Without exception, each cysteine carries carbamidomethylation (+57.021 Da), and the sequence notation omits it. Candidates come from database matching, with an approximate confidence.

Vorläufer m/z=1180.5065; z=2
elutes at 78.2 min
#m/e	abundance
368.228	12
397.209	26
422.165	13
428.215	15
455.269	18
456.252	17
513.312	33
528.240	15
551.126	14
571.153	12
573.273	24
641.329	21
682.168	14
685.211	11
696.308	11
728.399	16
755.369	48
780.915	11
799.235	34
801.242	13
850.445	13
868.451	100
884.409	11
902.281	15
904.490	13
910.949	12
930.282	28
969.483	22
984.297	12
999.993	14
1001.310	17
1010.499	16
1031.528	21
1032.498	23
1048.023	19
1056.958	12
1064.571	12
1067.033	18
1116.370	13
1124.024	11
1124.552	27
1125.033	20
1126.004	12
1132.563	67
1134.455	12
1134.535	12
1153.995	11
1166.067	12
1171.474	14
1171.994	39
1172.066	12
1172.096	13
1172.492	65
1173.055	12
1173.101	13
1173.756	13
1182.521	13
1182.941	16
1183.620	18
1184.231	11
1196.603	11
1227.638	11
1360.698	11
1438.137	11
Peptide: FTCCDDMANLTYLNDASVLH
Probability correct: 99%
Mods: only the fixed ones | Calculated mass: 2358.9919 Da | Error: +2.8 ppm | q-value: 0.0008 | Precursor neutral mass: 2358.998 Da | Cleavage: one end was not made by the enzyme | Order not shown by the fragments: F1-D6, N9-L10, D15-A16, V18-H20
Matched peaks:
mz,ion
368.228,y3
455.269,y4
551.126,internal CCDD
641.329,y6
755.369,y7
799.235,b6
850.445,y8-H2O
868.451,y8
902.281,a7
930.282,b7
1001.310,b8
1031.528,y9
1132.563,y10
1171.994,p-NH3^2
1172.492,p-NH3^2+i
1227.638,y11-H2O

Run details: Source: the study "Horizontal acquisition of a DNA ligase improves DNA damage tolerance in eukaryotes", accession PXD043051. The sample under study is from Adineta vaga. Sample conditions: material: whole animal soluble protein extract. The protein sample was treated with trypsin for digestion. Instrument | timsTOF Pro.